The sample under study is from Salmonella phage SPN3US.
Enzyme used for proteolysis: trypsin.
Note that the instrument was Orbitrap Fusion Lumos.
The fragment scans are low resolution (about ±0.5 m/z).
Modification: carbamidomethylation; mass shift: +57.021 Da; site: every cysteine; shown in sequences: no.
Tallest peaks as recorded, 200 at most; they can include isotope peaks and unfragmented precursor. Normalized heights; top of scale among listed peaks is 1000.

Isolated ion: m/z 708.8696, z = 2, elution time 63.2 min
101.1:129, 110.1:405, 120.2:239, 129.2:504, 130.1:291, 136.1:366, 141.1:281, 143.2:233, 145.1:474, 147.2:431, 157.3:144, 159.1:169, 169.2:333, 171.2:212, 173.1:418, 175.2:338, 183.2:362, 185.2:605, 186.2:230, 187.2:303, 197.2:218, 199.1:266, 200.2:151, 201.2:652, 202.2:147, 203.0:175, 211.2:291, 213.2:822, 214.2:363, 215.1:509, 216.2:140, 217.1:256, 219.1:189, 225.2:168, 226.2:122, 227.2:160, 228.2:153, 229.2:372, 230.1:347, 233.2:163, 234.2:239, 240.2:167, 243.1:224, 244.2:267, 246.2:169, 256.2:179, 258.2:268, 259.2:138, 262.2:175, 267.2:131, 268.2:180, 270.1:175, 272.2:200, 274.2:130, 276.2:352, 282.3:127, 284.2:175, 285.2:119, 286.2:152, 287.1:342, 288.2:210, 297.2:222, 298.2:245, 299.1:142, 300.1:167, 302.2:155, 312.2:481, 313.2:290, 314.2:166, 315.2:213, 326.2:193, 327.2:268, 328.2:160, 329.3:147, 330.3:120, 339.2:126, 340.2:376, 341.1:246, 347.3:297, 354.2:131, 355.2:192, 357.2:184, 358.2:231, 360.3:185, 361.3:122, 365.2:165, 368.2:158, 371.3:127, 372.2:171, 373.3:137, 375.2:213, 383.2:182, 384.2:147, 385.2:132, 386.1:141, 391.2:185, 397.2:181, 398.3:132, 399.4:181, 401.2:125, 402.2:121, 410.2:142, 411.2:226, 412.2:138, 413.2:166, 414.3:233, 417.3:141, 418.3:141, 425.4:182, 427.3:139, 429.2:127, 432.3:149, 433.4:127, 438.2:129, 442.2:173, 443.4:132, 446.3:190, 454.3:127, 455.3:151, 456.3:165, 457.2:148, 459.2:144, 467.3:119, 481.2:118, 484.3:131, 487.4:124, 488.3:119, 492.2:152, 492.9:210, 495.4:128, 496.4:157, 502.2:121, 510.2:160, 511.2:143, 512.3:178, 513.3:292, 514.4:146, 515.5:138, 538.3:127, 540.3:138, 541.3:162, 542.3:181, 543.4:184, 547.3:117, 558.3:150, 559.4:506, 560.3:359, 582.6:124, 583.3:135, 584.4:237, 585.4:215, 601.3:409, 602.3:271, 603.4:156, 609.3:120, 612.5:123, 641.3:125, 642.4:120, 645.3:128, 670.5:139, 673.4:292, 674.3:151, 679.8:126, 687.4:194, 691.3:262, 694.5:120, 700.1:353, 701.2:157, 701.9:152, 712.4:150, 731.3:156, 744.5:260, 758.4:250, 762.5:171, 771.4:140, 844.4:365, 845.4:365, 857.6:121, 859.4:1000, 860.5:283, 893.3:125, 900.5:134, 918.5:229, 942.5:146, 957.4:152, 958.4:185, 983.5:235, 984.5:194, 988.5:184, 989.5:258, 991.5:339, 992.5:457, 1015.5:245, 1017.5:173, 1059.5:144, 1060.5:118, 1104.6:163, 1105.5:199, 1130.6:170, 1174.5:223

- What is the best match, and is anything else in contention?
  {"TANDGVDALNVLSK": "99%"}

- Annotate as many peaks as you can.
  y(1)-H2O 129.2
a(2) 145.1
y(1) 147.2
b(2) 173.1
y(2) 234.2
b(3)-NH3 270.1
b(3) 287.1
y(3) 347.3
b(5)-NH3 442.2
y(4) 446.3
b(5) 459.2
b(6)-H2O 540.3
b(6)-NH3 541.3
b(6) 558.3
y(6) or b(7) 673.4
parent-H2O++ 700.1
y(7) 744.5
y(8) 859.4
y(8) M+1 860.5
y(10) 1015.5
y(11) 1130.6

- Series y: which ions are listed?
  y1, y2, y3, y4, y7, y8, y10 and y11.

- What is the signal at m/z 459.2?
  m/z 459.2: b(5), the first 5 residues (TANDG), charge 1+.